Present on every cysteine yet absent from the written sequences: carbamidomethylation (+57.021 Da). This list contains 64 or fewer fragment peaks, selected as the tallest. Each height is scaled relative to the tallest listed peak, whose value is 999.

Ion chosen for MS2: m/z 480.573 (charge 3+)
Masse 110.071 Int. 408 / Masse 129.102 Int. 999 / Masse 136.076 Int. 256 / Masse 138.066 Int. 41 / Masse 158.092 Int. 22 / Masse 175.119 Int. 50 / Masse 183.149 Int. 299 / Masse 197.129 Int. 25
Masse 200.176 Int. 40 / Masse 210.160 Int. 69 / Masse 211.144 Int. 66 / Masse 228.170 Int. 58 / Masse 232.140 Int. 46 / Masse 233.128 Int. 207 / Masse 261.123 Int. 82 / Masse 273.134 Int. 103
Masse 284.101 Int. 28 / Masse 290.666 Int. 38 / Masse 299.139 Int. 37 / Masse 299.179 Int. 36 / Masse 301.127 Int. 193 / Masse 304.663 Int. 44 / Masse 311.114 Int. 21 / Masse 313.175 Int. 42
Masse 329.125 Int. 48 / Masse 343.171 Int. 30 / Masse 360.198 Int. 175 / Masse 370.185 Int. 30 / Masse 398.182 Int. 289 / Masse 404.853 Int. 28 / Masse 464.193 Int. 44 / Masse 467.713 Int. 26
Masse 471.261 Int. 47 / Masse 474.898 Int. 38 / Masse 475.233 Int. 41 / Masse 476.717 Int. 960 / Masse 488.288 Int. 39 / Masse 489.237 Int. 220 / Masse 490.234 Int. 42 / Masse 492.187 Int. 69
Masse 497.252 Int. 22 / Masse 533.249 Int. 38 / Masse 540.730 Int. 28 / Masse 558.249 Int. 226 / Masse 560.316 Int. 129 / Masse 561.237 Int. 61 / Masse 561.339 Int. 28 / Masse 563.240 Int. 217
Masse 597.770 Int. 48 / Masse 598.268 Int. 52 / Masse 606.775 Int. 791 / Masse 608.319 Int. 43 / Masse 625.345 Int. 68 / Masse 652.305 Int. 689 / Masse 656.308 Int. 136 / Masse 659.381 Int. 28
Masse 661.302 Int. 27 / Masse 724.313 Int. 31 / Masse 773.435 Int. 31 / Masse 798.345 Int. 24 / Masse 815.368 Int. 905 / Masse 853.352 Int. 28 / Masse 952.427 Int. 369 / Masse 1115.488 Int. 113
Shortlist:
1) KVPYHYYEQGR 99%
Mods: none
Chemical formula: C67H94N18O18
Intensity explained: 76%
Backbone bonds with an ion: 10 of 10
Residues the ladder does not order: none
Explained peaks: 110.071 -> Imm-H, 136.076 -> Imm-Y, 158.092 -> y1-NH3, 175.119 -> y1, 197.129 -> internal-VP, 200.176 -> a2, 210.160 -> b2-H2O, 211.144 -> b2-NH3, 228.170 -> b2, 232.140 -> y2, 233.128 -> internal-PY-CO, 261.123 -> internal-PY, 273.134 -> internal-YH-CO, 301.127 -> internal-YH, 304.663 -> b5-NH3 2+, 313.175 -> b5 2+, 343.171 -> y3-NH3, 360.198 -> y3, 398.182 -> internal-PYH, 404.853 -> y9 3+, 464.193 -> internal-YHY, 467.713 -> y7-H2O 2+, 471.261 -> b4-NH3, 474.898 -> precursor-NH3 3+, 475.233 -> precursor-NH3 3+ isotope, 476.717 -> y7 2+, 488.288 -> b4, 489.237 -> y4, 497.252 -> internal-VPYH, 558.249 -> y8 2+, 597.770 -> y9-H2O 2+, 598.268 -> y9-NH3 2+, 606.775 -> y9 2+, 608.319 -> b5-NH3, 625.345 -> b5, 652.305 -> y5, 656.308 -> y10 2+, 724.313 -> internal-PYHYY, 798.345 -> y6-NH3, 815.368 -> y6, 853.352 -> internal-PYHYYE, 952.427 -> y7, 1115.488 -> y8

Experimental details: Experimental condition: run type: standard. The experiment used HCD for fragmentation. These are synthetic peptides, not a digest.